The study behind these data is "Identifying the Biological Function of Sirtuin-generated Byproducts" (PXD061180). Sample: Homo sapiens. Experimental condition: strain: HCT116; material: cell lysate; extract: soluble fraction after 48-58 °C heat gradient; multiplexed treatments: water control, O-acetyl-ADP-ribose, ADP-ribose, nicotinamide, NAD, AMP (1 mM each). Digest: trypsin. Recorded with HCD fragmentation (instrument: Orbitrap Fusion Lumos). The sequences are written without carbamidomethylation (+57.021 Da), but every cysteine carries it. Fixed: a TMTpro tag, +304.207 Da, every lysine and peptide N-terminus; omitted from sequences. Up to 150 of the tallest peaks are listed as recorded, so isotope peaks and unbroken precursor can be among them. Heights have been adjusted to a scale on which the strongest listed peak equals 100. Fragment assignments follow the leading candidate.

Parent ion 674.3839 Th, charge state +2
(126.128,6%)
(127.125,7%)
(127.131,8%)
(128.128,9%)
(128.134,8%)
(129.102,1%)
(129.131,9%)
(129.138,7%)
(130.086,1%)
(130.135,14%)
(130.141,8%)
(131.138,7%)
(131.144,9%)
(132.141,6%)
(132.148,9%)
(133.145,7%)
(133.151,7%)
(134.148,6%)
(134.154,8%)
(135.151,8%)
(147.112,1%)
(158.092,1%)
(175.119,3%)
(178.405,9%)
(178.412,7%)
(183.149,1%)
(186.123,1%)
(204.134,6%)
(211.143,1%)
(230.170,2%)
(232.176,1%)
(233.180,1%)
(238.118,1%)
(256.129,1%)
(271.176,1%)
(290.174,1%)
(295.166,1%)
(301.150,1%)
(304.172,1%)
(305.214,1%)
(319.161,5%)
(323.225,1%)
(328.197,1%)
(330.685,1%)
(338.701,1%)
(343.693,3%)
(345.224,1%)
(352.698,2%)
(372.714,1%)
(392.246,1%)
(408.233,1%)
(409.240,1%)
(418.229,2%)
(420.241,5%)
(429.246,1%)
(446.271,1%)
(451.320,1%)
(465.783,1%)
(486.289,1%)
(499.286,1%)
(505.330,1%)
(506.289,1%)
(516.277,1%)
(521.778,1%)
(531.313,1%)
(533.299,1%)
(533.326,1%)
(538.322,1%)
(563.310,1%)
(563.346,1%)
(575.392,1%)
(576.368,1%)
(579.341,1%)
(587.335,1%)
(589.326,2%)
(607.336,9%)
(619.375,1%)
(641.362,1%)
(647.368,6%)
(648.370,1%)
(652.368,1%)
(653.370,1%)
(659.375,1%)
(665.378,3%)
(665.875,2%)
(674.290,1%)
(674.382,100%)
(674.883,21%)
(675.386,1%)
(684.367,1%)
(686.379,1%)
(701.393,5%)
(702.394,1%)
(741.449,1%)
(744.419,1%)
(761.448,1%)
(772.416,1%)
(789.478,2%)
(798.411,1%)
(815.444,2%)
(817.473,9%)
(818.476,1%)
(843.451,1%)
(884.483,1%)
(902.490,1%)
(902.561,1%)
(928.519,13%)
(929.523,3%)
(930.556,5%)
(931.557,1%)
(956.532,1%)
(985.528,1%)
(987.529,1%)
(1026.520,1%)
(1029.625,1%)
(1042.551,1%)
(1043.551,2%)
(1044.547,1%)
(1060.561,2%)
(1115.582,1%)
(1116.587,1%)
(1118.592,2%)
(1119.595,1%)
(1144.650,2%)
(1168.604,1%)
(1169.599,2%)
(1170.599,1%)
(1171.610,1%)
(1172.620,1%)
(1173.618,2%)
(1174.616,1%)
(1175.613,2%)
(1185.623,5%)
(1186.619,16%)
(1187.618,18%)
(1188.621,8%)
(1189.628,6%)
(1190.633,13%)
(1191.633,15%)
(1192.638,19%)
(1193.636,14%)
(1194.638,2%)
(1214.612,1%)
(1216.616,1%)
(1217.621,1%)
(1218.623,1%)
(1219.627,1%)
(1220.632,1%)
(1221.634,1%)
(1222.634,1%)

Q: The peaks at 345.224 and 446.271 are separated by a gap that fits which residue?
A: The gap is 101.047, which matches threonine (T), residue mass 101.048.

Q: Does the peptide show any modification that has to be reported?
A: No reportable modification.

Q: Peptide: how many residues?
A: The peptide is 10 residues long.

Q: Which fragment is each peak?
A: 175.119 y1 +R, 345.224 y3 +GL, 446.271 y4 +T, 533.299 y5 +S, 701.393 y7 +PA, 928.519 y9 +LN, 420.241 b1 +D, 533.326 b2 +L, 647.368 b3 +N, 744.419 b4 +P, 902.490 b6 +AS, 1060.561 b8 +TG, 158.092 y1-NH3, 271.176 y2-NH3, 328.197 y3-NH3, 429.246 y4-NH3, 516.277 y5-NH3, 684.367 y7-NH3, 798.411 y8-NH3, 884.483 b6-H2O, 985.528 b7-H2O, 1042.551 b8-H2O, 392.246 a1, 505.330 a2, 619.375 a3, 665.378 p-H2O²⁺, 674.382 p²⁺, 238.118 internal PAS-H2O, 256.129 internal PAS, 305.214 whole tag, 126.128 reporter ion, 127.125 reporter ion, 127.131 reporter ion, 128.128 reporter ion, 128.134 reporter ion, 129.131 reporter ion, 129.138 reporter ion, 130.135 reporter ion, 130.141 reporter ion, 131.138 reporter ion, 131.144 reporter ion, 132.141 reporter ion, 132.148 reporter ion, 133.145 reporter ion, 133.151 reporter ion, 134.148 reporter ion, 134.154 reporter ion, 135.151 reporter ion, 648.370 b3 isotope, 665.875 p-H2O²⁺ isotope, 674.883 p²⁺ isotope, 675.386 p²⁺ 2nd isotope, 702.394 y7 isotope, 929.523 y9 isotope

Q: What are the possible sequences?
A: DLNPASTGLR - secure, 99%

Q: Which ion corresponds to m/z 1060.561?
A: The m/z 1060.561 peak is b8, meaning the first 8 residues (DLNPASTG), charge 1+.

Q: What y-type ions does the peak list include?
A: y1, y3, y4, y5, y7 and y9.